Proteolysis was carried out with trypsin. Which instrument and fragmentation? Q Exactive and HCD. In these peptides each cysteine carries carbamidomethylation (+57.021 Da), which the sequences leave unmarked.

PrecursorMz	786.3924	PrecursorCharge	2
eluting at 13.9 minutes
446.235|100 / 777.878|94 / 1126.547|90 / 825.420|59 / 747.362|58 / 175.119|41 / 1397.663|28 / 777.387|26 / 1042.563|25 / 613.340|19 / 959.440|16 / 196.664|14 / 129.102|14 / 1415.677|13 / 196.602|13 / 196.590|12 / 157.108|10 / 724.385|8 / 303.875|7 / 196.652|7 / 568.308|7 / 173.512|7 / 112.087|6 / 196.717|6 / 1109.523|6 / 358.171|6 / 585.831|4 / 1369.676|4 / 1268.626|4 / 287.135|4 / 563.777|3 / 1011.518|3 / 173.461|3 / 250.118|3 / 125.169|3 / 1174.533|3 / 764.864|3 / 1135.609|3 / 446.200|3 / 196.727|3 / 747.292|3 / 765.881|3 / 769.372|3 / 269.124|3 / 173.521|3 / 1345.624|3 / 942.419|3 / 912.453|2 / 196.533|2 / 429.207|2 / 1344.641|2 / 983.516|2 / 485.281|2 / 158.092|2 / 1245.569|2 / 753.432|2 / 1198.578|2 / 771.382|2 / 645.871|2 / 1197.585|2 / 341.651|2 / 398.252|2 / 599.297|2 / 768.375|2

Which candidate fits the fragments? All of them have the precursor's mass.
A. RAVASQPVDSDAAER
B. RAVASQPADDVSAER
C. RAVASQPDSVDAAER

C: RAVASQPDSVDAAER. Counting the matched b and y ions gives 17 for A, 13 for B and 20 for C.

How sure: high, 99%
What each peak is: 112.087 R-NH3 immonium, 157.108 y1-H2O, 158.092 y1-NH3, 175.119 y1, 287.135 y2-NH3, 358.171 y3-NH3, 398.252 b4, 429.207 y4-NH3, 446.235 y4, 485.281 b5, 563.777 b11++, 599.297 b12++, 613.340 b6, 747.362 y7, 777.387 precursor-H2O++, 777.878 precursor-NH3++, 825.420 b8, 912.453 b9, 942.419 y9-NH3, 959.440 y9, 1011.518 b10, 1109.523 b11-NH3, 1126.547 b11, 1174.533 y11, 1197.585 b12, 1198.578 b12 iso1, 1245.569 y12, 1268.626 b13, 1344.641 y13, 1369.676 a14, 1397.663 b14, 1415.677 y14